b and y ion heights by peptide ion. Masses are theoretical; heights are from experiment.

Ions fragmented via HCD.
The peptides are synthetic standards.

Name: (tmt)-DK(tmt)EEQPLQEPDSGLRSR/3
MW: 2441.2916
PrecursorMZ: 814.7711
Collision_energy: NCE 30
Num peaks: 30
175.119 96 y1
262.151 32 y2
338.198 999 y6(2+)
345.197 128 b1
416.252 42 b3(2+)
444.238 553 y8(2+)
480.774 149 b4(2+)
544.803 468 b5(2+)
572.789 32 y10(2+)
593.329 138 b6(2+)
649.871 181 b7(2+)
675.390 266 y6
677.857 181 y12(2+)
713.901 287 b8(2+)
741.887 106 y13(2+)
778.422 361 b9(2+)
806.408 191 y14(2+)
831.498 64 b3
884.462 223 b11(2+)
887.469 202 y8
960.540 138 b4
1016.512 53 y9
1049.558 85 y16(2+)
1088.599 128 b5
1134.597 170 b16(2+)
1144.571 234 y10
1298.736 32 b7
1354.707 42 y12
1555.837 32 b9
1767.917 74 b11

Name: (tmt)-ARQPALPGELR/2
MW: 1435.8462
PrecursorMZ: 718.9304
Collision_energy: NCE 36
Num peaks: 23
175.119 609 y1
288.203 999 y2
301.207 70 b1
377.232 40 b5(2+)
417.246 10 y3
433.774 100 b6(2+)
457.308 230 b2
482.301 40 b7(2+)
510.811 40 b8(2+)
568.830 40 y10(2+)
571.320 140 y5
575.333 250 b9(2+)
585.367 90 b3
631.875 130 b10(2+)
684.404 20 y6
753.457 60 b5
755.441 20 y7
852.494 330 y8
866.541 230 b6
980.552 230 y9
1020.615 60 b8
1149.658 699 b9
1262.742 230 b10

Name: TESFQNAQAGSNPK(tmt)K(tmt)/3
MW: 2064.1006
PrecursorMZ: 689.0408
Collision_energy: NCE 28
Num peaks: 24
231.098 480 b2
318.130 260 b3
367.270 20 y2(2+)
376.276 230 y1
415.797 529 y3(2+)
465.198 30 b4
472.818 180 y4(2+)
516.334 160 y5(2+)
544.845 819 y6(2+)
580.364 999 y7(2+)
593.257 40 b5
644.393 669 y8(2+)
679.911 709 y9(2+)
733.534 30 y2
736.933 739 y10(2+)
800.962 250 y11(2+)
830.586 300 y3
874.496 90 y12(2+)
918.012 150 y13(2+)
944.629 70 y4
1031.661 50 y5
1088.683 180 y6
1159.720 120 y7
1287.779 40 y8

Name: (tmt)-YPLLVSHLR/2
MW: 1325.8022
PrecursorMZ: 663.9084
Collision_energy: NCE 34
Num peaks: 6
175.119 400 y1
393.234 999 b1
716.454 200 b4
815.523 100 b5
902.555 200 b6
934.583 999 y8

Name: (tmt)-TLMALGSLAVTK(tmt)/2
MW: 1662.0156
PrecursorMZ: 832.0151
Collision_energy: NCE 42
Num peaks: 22
331.218 969 b1
376.276 569 y1
444.302 959 b2
477.323 679 y2
575.342 999 b3
576.392 260 y3
646.380 869 b4
647.429 300 y4
759.464 320 b5
760.513 120 y5
816.485 230 b6
847.545 80 y6
903.517 300 b7
904.567 280 y7
1016.601 100 b8
1017.651 140 y8
1087.638 180 b9
1088.688 140 y9
1186.707 50 b10
1219.728 50 y10
1287.754 20 b11
1332.812 30 y11

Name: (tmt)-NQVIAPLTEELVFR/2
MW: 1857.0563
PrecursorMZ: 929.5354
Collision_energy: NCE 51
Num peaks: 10
175.119 370 y1
322.187 90 y2
344.213 809 b1
421.256 40 y3
472.272 999 b2
534.340 80 y4
571.340 539 b3
663.382 40 y5
684.424 260 b4
755.461 200 b5

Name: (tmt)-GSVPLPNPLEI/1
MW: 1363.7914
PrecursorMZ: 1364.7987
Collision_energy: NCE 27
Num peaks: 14
374.224 40 b2
471.281 110 y4
473.292 480 b3
570.345 40 b4
585.324 10 y5
682.377 400 y6
683.429 999 b5
780.482 20 b6
795.461 10 y7
892.514 689 y8
894.525 549 b7
991.577 90 b8
1104.661 160 b9
1233.704 340 b10

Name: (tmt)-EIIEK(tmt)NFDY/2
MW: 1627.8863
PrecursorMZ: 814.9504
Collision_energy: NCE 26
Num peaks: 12
359.213 100 b1
472.297 80 b2
536.344 60 b5(2+)
585.381 60 b3
593.366 80 b6(2+)
666.900 140 b7(2+)
714.424 70 b4
724.414 999 b8(2+)
915.477 80 y5
1044.520 60 y6
1157.604 80 y7
1270.688 80 y8

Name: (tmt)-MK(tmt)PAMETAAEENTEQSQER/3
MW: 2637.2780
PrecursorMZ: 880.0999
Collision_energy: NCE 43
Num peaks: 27
175.119 529 y1
304.162 60 y2
359.738 290 b2(2+)
361.211 320 b1
408.264 80 b3(2+)
432.220 80 y3
443.783 649 b4(2+)
509.303 450 b5(2+)
519.252 190 y4
573.824 999 b6(2+)
624.348 699 b7(2+)
647.311 370 y5
659.867 460 b8(2+)
695.385 250 b9(2+)
718.469 260 b2
759.907 190 b10(2+)
776.353 140 y6
824.428 90 b11(2+)
877.401 150 y7
886.558 130 b4
991.444 220 y8
1017.599 80 b5
1120.487 190 y9
1146.642 70 b6
1249.529 130 y10
1320.566 140 y11
1391.603 110 y12

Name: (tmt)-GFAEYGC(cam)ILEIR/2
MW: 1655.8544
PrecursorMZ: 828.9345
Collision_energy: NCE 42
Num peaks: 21
175.119 819 y1
287.192 420 b1
288.203 999 y2
417.246 60 y3
434.260 340 b2
505.297 260 b3
530.330 70 y4
634.340 619 b4
643.414 50 y5
797.403 140 b5
803.444 20 y6
854.425 260 b6
860.466 70 y7
1014.455 340 b7
1023.529 150 y8
1127.539 90 b8
1152.572 40 y9
1223.609 60 y10
1240.623 40 b9
1369.666 20 b10
1370.677 30 y11

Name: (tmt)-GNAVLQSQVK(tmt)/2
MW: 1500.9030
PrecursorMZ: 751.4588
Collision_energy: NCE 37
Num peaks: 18
287.192 150 b1
376.276 779 y1
401.235 390 b2
472.272 799 b3
475.344 370 y2
571.340 999 b4
603.403 180 y3
684.424 559 b5
690.435 569 y4
812.483 460 b6
818.493 370 y5
899.515 210 b7
931.577 470 y6
1027.573 330 b8
1030.646 130 y7
1101.683 100 y8
1126.642 190 b9
1215.726 60 y9

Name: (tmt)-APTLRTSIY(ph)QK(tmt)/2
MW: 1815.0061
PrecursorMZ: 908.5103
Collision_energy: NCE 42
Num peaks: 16
301.207 999 b1
376.276 559 y1
398.260 40 b2
499.308 200 b3
504.334 240 y2
535.332 20 b8(2+)
612.392 140 b4
747.364 170 y3
758.410 70 y10(2+)
768.493 120 b5
869.541 50 b6
947.480 120 y5
956.573 50 b7
1048.528 110 y6
1440.745 50 b10
1515.813 60 y10

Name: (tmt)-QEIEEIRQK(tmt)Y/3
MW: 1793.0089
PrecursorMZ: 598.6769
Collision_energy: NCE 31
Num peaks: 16
182.081 10 y1
358.229 50 b1
412.253 10 y4(2+)
468.795 999 y5(2+)
487.271 120 b2
533.316 170 y6(2+)
539.339 80 y2
564.317 80 b7(2+)
600.355 110 b3
628.346 20 b8(2+)
654.380 130 y8(2+)
667.398 130 y3
718.901 90 y9(2+)
729.398 200 b4
858.441 460 b5
971.525 30 b6

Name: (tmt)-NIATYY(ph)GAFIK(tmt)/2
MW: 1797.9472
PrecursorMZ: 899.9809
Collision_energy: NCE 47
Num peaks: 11
344.213 999 b1
376.276 340 y1
457.297 320 b2
489.360 100 y2
528.334 280 b3
629.382 170 b4
636.428 60 y3
707.465 20 y4
792.445 50 b5
1007.516 10 y6
1092.496 10 b7